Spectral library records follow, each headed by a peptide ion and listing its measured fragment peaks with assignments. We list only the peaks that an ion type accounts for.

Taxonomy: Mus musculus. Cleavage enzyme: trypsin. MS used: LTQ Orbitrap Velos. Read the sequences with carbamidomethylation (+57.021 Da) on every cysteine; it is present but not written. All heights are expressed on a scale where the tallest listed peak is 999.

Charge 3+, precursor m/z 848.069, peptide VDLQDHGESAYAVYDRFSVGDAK
129.102	369	y(1)-H2O+
130.086	221	y(1)-NH3+
136.076	242	imm(Y)
147.113	388	y(1)+
200.140	144	y(2)-H2O+
215.103	155	b(2)+
218.150	999	y(2)+
242.150	98	int. LQ
357.178	118	int. DLQ
390.199	150	y(4)+
440.239	128	y(8)++
680.342	115	a(6)+
708.332	135	b(6)+
765.353	107	b(7)+
776.704	182	y(21)+++
894.394	96	b(8)+
917.937	280	y(17)++
986.465	289	y(18)++
994.496	99	y(9)+
1043.979	223	y(19)++
1052.462	147	b(10)+
1157.560	225	y(10)+
1163.028	549	b(21)++
1215.532	107	b(11)+
1256.622	118	y(11)+
1286.561	158	b(12)+
1327.662	112	y(12)+
Certainty: very strong

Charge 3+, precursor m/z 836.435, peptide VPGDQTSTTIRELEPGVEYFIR
155.082	97	int. PG
169.134	137	a(2)+
175.119	90	y(1)+
197.129	63	b(2)+
270.109	188	int. PGD
369.178	53	b(4)+
398.168	126	int. PGDQ
490.765	184	y(8)++
598.336	78	y(4)+
727.380	67	y(5)+
803.409	999	y(21)+++
861.467	71	y(14)++
883.471	56	y(7)+
911.990	122	y(15)++
955.505	339	y(16)++
980.521	436	y(8)+
1006.030	440	y(17)++
1061.545	83	y(18)-NH3++
1070.057	250	y(18)++
1109.567	68	y(9)+
1127.571	220	y(19)++
1147.577	75	y(20)-NH3++
1156.083	848	y(20)++
1204.609	243	y(21)++
Certainty: very strong

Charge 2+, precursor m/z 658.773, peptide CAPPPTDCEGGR
133.043	25	a(1)+
167.118	39	int. PP-CO
175.119	79	y(1)+
195.113	50	int. PP
204.081	250	a(2)+
232.076	148	b(2)+
289.161	24	y(3)+
329.129	96	b(3)+
446.186	198	y(8)++
494.712	999	y(9)++
543.238	834	y(10)++
578.232	91	y(5)+
693.262	35	y(6)+
794.312	57	y(7)+
891.364	425	y(8)+
988.416	359	y(9)+
1085.469	385	y(10)+
Certainty: very strong